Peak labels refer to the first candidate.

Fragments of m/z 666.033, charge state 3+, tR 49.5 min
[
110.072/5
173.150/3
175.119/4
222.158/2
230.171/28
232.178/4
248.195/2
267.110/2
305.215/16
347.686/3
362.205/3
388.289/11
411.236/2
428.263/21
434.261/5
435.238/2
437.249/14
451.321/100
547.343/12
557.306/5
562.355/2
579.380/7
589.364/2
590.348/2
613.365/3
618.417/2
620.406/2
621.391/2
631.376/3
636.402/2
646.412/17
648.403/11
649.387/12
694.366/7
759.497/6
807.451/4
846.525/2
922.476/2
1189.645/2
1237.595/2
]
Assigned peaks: 175.119 is y1 | 428.263 is y4 | 557.306 is y5 | 694.366 is y6 | 347.686 is y6^2 | 807.451 is y7 | 922.476 is y8 | 1237.595 is y11 | 434.261 is b1 | 547.343 is b2 | 646.412 is b3 | 759.497 is b4 | 846.525 is b5 | 1189.645 is b8 | 411.236 is y4-NH3 | 618.417 is a3 | 110.072 is imm(H) | 305.215 is intact tag
ID: [TMTpro]-ELVLSNNDLHEPGVR (99%)
Modified residues: a TMTpro tag on the N-terminus | Molecular formula: C80[13C]7H143N23[15N]2O28 | Monoisotopic mass: 1995.0710 Da | Bonds covered: 11 of 14 | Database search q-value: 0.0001 | Species: Mus musculus

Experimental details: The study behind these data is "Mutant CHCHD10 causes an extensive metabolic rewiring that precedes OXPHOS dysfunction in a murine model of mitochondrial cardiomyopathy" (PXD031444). The sample is from Mus musculus. Sample details: material: heart. The peptides result from digestion with trypsin. For these measurements the instrument was Orbitrap Fusion Lumos and fragmentation was done by HCD.